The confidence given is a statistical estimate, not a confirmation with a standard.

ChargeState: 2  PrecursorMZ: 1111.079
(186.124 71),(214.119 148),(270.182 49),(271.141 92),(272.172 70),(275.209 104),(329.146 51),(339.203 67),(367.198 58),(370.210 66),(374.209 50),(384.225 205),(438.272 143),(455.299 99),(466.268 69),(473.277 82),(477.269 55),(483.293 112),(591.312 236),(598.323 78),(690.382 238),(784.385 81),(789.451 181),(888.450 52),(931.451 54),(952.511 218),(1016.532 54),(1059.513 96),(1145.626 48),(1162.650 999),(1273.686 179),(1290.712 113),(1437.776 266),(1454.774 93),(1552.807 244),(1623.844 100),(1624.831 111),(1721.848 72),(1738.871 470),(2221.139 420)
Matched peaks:
| m/z | ion |
|---|---|
| 275.209 | y2+ +KK |
| 477.269 | y4+ +SD |
| 591.312 | y5+ +N |
| 690.382 | y6+ +V |
| 789.451 | y7+ +V |
| 952.511 | y8+ +Y |
| 1162.650 | y10+ +PI |
| 1290.712 | y11+ +Q |
| 1437.776 | y12+ +F |
| 1552.807 | y13+ +D |
| 1623.844 | y14+ +A |
| 1738.871 | y15+ +D |
| 270.182 | b3+ +LGV |
| 384.225 | b4+ +N |
| 483.293 | b5+ +V |
| 598.323 | b6+ +D |
| 784.385 | b8+ +AD |
| 931.451 | b9+ +F |
| 1059.513 | b10+ +Q |
| 1145.626 | y10-NH3+ |
| 1273.686 | y11-NH3+ |
| 1721.848 | y15-NH3+ |
| 367.198 | b4-NH3+ |
| 466.268 | b5-NH3+ |
| 455.299 | a5+ |
| 186.124 | VN-CO internal |
| 214.119 | VN internal |
| 271.141 | GVN internal |
| 329.146 | NVD internal |
| 339.203 | QPI internal |
| 370.210 | GVNV internal |
| 374.209 | PIY internal |
| 473.277 | PIYV internal |
Peptide candidates:
  LGVNVDADFQPIYVVNSDKK (0.99)
Formula: C100H157N25O32 | Theoretical neutral mass: 2220.1426 Da | Cleavages seen: 14 of 19 | Protein: DNA topoisomerase 1 (topA, A0ABY3Z1Z7) | Protein's organism: Streptomyces rimosus | Precursor neutral mass: 2220.143 Da | Order taken from the database: L1-V3, P11-I12, S17-D18

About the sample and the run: The sample under study is from Streptomyces rimosus subsp. rimosus. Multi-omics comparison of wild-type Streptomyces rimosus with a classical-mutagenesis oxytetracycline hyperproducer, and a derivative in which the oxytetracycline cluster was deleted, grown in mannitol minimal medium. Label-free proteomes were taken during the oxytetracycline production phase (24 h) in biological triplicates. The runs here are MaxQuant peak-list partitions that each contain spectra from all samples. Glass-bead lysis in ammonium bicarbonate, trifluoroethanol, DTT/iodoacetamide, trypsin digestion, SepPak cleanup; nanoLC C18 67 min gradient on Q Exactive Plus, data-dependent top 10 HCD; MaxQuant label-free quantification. Sample conditions: material: cells. The protease used was trypsin. Where isotope peaks gave a fragment's charge, it was converted to its singly charged m/z.